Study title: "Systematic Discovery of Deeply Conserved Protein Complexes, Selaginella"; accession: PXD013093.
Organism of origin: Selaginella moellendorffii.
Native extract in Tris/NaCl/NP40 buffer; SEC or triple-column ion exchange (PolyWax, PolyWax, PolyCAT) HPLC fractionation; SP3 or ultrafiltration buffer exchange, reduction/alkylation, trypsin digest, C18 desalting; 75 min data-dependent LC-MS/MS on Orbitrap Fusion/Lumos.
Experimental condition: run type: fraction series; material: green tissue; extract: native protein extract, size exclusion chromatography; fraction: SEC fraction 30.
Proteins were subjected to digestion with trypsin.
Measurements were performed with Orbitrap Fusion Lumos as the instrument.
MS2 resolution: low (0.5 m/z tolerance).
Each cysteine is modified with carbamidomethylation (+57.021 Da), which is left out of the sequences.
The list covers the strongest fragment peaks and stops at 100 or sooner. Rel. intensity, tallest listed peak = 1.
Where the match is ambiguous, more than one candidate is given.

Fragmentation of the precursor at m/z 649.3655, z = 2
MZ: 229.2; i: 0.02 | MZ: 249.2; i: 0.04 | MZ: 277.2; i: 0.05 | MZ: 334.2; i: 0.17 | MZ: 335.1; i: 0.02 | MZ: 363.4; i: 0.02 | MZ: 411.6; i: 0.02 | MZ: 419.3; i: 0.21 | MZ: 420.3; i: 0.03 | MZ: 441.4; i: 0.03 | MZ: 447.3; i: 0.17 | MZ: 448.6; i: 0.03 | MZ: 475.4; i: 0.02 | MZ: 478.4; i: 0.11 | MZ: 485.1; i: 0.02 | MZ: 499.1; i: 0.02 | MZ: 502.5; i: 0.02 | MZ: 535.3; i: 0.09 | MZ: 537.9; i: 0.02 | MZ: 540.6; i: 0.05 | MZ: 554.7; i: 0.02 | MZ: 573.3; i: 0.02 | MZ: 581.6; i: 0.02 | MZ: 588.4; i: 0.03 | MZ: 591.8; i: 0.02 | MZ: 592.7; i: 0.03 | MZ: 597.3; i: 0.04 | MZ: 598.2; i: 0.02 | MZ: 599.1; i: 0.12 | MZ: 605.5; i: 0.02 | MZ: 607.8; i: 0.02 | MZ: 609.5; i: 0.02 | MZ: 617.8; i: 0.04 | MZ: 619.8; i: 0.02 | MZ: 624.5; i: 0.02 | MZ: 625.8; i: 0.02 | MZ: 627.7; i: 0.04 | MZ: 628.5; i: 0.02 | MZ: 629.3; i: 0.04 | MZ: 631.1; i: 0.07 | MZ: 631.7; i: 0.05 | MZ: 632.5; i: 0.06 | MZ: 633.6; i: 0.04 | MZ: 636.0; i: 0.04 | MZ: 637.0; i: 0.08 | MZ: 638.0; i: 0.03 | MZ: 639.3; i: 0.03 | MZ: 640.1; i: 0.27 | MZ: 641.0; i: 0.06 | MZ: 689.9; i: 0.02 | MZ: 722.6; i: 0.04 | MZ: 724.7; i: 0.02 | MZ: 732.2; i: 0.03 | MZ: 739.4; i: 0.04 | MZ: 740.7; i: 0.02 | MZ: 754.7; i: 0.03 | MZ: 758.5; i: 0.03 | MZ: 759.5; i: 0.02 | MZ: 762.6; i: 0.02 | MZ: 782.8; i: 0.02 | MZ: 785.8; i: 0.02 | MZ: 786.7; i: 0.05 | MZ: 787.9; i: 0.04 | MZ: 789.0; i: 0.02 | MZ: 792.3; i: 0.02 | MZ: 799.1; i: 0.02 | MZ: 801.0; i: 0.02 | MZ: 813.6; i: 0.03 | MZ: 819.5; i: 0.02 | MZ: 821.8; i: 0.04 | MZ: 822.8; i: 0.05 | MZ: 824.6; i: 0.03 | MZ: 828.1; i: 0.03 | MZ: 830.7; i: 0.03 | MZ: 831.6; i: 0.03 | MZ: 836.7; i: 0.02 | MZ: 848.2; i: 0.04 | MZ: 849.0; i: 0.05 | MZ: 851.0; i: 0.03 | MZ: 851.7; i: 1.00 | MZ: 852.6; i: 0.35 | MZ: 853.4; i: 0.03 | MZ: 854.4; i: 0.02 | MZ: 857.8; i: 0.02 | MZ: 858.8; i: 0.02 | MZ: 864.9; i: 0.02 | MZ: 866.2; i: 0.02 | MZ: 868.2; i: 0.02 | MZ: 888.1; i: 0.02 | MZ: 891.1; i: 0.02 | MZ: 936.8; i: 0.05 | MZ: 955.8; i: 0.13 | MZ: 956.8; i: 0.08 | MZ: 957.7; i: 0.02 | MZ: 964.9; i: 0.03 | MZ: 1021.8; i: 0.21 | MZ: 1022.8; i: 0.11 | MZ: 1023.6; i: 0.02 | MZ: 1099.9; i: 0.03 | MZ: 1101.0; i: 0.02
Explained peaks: {"y3": 441.4, "y7": 851.7, "y9": 1021.8, "b3": 334.2, "b4": 447.3, "b7": 758.5, "a2": 249.2, "a4": 419.3, "y7 13C": 852.6, "y9 13C": 1022.8}
ID: LYGLPTLVM[Oxidation]FK (confidence 99%)
Modified residues: oxidation on M9
Molecular formula: C63H100N12O15S
Theoretical neutral mass: 1296.7152 Da
Precursor error: +1.0 ppm
Bonds covered: 5 of 10
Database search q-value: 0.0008